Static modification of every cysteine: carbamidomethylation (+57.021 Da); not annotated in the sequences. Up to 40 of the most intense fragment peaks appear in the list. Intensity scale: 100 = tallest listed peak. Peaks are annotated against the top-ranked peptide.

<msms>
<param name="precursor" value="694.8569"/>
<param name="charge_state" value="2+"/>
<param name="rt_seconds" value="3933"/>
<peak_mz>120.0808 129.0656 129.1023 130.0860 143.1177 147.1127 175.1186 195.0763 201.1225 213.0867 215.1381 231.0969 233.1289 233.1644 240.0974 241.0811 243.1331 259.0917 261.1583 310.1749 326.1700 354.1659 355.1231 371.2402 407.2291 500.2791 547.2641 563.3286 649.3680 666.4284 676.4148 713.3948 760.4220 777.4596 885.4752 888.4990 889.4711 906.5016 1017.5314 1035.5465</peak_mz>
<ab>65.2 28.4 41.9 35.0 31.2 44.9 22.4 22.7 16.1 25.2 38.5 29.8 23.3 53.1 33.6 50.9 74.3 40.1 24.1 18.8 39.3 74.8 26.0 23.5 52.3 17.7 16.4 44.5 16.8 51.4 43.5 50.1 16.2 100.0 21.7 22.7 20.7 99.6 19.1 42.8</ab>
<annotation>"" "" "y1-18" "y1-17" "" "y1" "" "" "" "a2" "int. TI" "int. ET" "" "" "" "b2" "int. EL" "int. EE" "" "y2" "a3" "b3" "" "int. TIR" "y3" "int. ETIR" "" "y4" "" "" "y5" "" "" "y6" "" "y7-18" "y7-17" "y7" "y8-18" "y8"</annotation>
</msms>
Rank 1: [Gln->pyro-Glu]-QELEETIRPYK, probability 99%
Mods: cyclisation to pyroglutamate on the N-terminus
Mass error: +0.6 ppm
Intensity explained: 66%
Bond coverage: 9 of 10
Organism: Proteus mirabilis
Observed mass: 1387.699 Da
Order not fixed by the main ion series: Q1-E2

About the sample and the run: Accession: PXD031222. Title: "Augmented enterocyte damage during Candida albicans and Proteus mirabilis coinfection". Species listed for the study: Candida albicans and Proteus mirabilis HI4320. Sample conditions: strain: HI4320; medium: KBM cell culture medium; treatment: none (unconditioned medium); time: 5 h. The sample was digested using trypsin. Tandem mass spectra were obtained on Q Exactive HF.